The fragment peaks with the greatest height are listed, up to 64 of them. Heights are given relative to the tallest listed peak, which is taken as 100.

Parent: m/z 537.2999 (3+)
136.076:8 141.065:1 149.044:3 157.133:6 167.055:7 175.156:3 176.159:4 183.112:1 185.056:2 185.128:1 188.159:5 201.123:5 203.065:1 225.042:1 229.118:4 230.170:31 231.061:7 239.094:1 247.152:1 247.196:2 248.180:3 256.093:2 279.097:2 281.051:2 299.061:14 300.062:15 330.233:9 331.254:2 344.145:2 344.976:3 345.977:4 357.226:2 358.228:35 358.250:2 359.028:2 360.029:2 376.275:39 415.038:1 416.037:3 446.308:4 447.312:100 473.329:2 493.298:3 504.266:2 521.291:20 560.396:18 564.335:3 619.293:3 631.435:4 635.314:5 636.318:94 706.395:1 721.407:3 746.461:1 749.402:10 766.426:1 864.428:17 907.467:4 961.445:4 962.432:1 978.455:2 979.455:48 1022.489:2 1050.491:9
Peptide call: (tmt)-QYDIDDAIAK(tmt)
Confidence: 99%
Mods: a TMT 6/10/11-plex tag on the N-terminus and a TMT 6/10/11-plex tag on K10; Monoisotopic mass: 1608.8765 Da; Intensity explained: 81%; Source protein: Plectin (PLEC, Q15149); Organism: Homo sapiens
Ions assigned:
136.076 8 imm(Y)
141.065 1 n/a
149.044 3 n/a
157.133 6 internal AI-CO
167.055 7 n/a
175.156 3 n/a
176.159 4 n/a
183.112 1 n/a
185.056 2 n/a
185.128 1 internal AI
188.159 5 n/a
201.123 5 internal DI-CO
203.065 1 internal DD-CO
225.042 1 n/a
229.118 4 internal DI
230.170 31 intact tag
231.061 7 internal DD
239.094 1 n/a
247.152 1 n/a
247.196 2 n/a
248.180 3 n/a
256.093 2 n/a
279.097 2 internal YD
281.051 2 n/a
299.061 14 n/a
300.062 15 n/a
330.233 9 a(1)
331.254 2 n/a
344.145 2 internal DID
344.976 3 n/a
345.977 4 n/a
357.226 2 n/a
358.228 35 b(1)
358.250 2 n/a
359.028 2 n/a
360.029 2 n/a
376.275 39 y(1)
415.038 1 n/a
416.037 3 n/a
446.308 4 n/a
447.312 100 y(2)
473.329 2 n/a
493.298 3 a(2)
504.266 2 b(2)-NH3
521.291 20 b(2)
560.396 18 y(3)
564.335 3 n/a
619.293 3 b(3)-NH3
631.435 4 y(4)
635.314 5 n/a
636.318 94 b(3)
706.395 1 n/a
721.407 3 a(4)
746.461 1 y(5)
749.402 10 b(4)
766.426 1 n/a
864.428 17 b(5)
907.467 4 n/a
961.445 4 b(6)-H2O
962.432 1 b(6)-NH3
978.455 2 n/a
979.455 48 b(6)
1022.489 2 n/a
1050.491 9 b(7)

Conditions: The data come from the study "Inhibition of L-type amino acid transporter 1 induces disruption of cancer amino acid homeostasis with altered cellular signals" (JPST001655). organism=Homo sapiens. Conditions of this sample: material: biliary tract cancer cells; strain: KKU-100; time: 30 min; extract: Fe(III)-IMAC phosphopeptide enrichment. The protease used was trypsin. Instrument: Q Exactive.